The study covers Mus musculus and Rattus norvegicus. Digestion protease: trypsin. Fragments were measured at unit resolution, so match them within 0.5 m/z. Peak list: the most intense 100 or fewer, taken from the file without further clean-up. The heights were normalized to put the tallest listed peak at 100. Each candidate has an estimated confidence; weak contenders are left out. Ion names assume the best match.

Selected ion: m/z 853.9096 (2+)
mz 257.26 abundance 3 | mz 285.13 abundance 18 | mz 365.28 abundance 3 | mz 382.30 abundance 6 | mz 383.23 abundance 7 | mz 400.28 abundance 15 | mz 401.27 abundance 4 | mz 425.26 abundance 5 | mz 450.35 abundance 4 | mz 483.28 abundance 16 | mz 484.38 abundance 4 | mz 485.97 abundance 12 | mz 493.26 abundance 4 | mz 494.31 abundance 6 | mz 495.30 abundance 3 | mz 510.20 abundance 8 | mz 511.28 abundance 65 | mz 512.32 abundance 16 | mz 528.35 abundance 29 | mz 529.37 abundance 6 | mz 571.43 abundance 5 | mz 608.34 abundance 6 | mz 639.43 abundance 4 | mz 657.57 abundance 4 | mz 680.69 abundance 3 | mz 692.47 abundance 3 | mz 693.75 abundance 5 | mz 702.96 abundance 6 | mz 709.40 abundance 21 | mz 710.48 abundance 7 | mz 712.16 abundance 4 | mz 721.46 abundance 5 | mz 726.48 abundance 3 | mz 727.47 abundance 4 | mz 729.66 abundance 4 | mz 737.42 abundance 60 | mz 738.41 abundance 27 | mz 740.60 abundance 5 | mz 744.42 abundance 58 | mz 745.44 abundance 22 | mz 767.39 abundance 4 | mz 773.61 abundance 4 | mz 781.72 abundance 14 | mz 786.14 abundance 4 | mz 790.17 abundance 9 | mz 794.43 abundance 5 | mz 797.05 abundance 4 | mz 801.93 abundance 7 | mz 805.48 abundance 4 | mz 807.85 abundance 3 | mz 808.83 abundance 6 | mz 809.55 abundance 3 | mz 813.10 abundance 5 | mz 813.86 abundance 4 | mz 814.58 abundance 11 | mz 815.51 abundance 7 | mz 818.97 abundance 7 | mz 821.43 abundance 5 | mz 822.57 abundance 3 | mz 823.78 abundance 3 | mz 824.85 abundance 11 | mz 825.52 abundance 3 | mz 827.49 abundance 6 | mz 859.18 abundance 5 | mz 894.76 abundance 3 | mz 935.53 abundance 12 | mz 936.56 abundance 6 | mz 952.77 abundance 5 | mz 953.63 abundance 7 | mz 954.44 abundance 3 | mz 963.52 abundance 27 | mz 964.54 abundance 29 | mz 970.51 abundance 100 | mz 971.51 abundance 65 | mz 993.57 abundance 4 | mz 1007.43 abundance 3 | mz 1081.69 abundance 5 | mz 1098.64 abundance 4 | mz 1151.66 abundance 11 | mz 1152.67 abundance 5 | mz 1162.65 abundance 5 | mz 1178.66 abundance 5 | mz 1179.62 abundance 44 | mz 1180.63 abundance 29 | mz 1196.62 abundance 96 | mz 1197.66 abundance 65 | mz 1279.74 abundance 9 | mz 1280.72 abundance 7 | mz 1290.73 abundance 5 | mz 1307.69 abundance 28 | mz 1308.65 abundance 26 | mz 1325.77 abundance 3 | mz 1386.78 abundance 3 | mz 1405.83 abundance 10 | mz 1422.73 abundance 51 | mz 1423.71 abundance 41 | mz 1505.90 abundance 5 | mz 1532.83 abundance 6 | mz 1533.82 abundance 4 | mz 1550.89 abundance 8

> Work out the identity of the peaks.
400.28 y4, 528.35 y5 +Q, 744.42 y7 +SE, 970.51 y9 +PE, 485.97 y9^2+, 1196.62 y11 +PE, 1325.77 y12 +E, 1422.73 y13 +P, 790.17 y14^2+ +R, 285.13 b3 +AGR, 511.28 b5 +PE, 608.34 b6 +P, 737.42 b7 +E, 963.52 b9 +PE, 1179.62 b11 +SE, 1307.69 b12 +Q, 1532.83 b15 +PAG, 383.23 y4-NH3, 639.43 y6-H2O, 726.48 y7-H2O, 727.47 y7-NH3, 1178.66 y11-H2O, 365.28 b4-NH3, 493.26 b5-H2O, 494.31 b5-NH3, 1162.65 b11-NH3, 1386.78 b13-H2O, 257.26 a3, 483.28 a5, 709.40 a7, 935.53 a9, 1151.66 a11, 1279.74 a12, 401.27 y4 13C, 512.32 b5 13C, 529.37 y5 13C, 738.41 b7 13C, 745.44 y7 13C, 971.51 y9 13C, 1180.63 b11 13C, 1197.66 y11 13C, 1423.71 y13 13C, 1533.82 b15 13C

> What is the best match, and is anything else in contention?
AGRPEPEPESEQPAGR (confidence 0.99)

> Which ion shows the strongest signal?
That peak, m/z 970.51, is y9: the last 9 residues (PESEQPAGR), charge 1+.

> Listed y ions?
y4, y5, y7, y9, y11, y12, y13 and y14.

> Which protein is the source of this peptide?
ubiquitinyl hydrolase 1 (Usp31, E9Q6Y8, Mus musculus), residues 158 to 173.